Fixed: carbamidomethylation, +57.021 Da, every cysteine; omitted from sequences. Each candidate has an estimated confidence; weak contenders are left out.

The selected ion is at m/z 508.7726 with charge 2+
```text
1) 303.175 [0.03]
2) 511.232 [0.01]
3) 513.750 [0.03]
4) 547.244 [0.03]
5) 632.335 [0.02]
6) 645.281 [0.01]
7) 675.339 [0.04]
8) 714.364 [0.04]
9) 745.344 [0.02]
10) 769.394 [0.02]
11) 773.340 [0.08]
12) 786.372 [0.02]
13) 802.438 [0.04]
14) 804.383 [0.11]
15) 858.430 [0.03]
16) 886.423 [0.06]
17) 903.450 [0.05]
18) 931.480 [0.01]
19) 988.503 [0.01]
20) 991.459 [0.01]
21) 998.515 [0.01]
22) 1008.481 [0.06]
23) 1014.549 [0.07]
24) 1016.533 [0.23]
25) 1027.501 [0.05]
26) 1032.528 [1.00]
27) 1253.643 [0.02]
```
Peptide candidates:
#1 LVEKEDQR (very strong)
Modified residues: none
Bonds covered: 5 of 7
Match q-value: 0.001
Labelled peaks:
- 303.175: y(2)
- 547.244: y(4)
- 675.339: y(5)
- 714.364: b(6)
- 786.372: y(6)-18
- 804.383: y(6)
- 886.423: y(7)-17
- 903.450: y(7)
- 1016.533: prec

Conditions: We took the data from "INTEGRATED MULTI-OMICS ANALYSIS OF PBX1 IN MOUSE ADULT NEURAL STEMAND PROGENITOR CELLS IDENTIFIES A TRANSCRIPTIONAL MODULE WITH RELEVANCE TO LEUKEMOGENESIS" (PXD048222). Organism(s): Mus musculus. The proteins had been digested by trypsin. Note that the instrument was timsTOF Pro 2. Charge deconvolution was applied to those fragments whose charge was readable.